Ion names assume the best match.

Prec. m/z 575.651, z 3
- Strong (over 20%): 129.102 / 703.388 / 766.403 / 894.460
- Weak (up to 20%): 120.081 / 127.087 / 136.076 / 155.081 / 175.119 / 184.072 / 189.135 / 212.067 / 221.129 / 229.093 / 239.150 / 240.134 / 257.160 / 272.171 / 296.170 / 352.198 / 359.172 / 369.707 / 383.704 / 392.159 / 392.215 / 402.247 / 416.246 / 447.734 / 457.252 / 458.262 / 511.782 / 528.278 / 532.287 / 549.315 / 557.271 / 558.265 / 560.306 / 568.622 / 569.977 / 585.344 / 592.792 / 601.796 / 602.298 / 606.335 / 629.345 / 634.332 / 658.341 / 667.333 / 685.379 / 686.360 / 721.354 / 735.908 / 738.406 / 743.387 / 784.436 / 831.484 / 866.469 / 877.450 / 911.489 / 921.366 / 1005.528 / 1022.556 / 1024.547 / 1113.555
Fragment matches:
120.081	F immonium
127.087	a2
155.081	b2
189.135	y1
257.160	internal QK
352.198	y7^2
359.172	internal MVQ
383.704	b8^2
402.247	y4
416.246	y8^2
447.734	b9^2
511.782	b10^2
532.287	y5-17
549.315	y5
560.306	b11^2
569.977	p-17^3
606.335	y6
667.333	b7
686.360	y7-17
703.388	y7
738.406	a8
766.403	b8
831.484	y8
866.469	a9
894.460	b9
1005.528	b10-17
1022.556	b10
Peptide call: GPPR[Methyl]GGMVQKPGFGVGR[Methyl], probability 0.80; else none of these, probability 0.20

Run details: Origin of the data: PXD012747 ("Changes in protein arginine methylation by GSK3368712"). The origin of the sample is Homo sapiens. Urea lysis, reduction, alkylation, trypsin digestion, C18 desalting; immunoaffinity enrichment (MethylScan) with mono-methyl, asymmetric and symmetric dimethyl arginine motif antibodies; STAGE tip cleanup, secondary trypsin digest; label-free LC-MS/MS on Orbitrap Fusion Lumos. Peptides were generated by digestion with trypsin. MS2 fragmentation method: HCD.